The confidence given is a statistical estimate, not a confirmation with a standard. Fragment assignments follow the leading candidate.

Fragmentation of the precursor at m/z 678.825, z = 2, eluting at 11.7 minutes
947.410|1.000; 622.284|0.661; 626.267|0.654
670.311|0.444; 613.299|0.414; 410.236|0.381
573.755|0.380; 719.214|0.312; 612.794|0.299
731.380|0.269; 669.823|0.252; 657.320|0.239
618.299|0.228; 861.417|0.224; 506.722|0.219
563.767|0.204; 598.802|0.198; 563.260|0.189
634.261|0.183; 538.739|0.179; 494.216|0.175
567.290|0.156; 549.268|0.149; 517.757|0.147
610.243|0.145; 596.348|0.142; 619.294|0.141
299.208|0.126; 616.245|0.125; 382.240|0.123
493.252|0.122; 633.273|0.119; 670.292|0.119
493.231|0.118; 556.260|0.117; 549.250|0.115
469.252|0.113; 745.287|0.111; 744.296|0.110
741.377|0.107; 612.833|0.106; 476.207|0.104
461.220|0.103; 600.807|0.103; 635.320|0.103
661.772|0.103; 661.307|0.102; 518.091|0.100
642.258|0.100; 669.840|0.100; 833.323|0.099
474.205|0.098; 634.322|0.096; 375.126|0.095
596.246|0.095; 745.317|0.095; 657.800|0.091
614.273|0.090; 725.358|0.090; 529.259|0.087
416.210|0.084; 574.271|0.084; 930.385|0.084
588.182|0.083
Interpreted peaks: 626.267 is y_5 | 947.410 is y_8 | 474.205 is y_8 2+ | 573.755 is y_10 2+ | 622.284 is y_11 2+ | 410.236 is b_4 | 731.380 is b_7 | 563.260 is b_10 2+ | 612.794 is b_11 2+ | 375.126 is y_3-NH3 | 833.323 is y_7-NH3 | 930.385 is y_8-NH3 | 382.240 is a_4 | 669.823 is parent-H2O 2+ | 670.311 is parent-NH3 2+ | 494.216 is int. PHC[Carbamidomethyl]V | 556.260 is int. PSHPH | 618.299 is int. PAQPSH | 563.767 is b_10 2+ isotope | 613.299 is b_11 2+ isotope
Top hit: LPAQPSHPHC[Carbamidomethyl]VN
Confidence in the match: 99%
Mods: carbamidomethylation on C10
Calculated monoisotopic mass: 1355.6405 Da
Cleavages seen: 6 of 11
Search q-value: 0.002
Source protein: Kelch-like protein 22 (KLHL22, Q53GT1)
Taxon: Homo sapiens
Termini: one end was not made by the enzyme
Order taken from the database: A3-Q4, P5-H7, P8-C10

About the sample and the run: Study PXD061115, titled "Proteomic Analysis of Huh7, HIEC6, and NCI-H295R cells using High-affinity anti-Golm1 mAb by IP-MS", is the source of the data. The sample was obtained from Homo sapiens. Experimental condition: strain: NCI-H295R; treatment: control IgG pull-down; extract: immunoprecipitation. Cleavage enzyme: trypsin. Acquisition was done on Bruker Daltonics timsTOF series.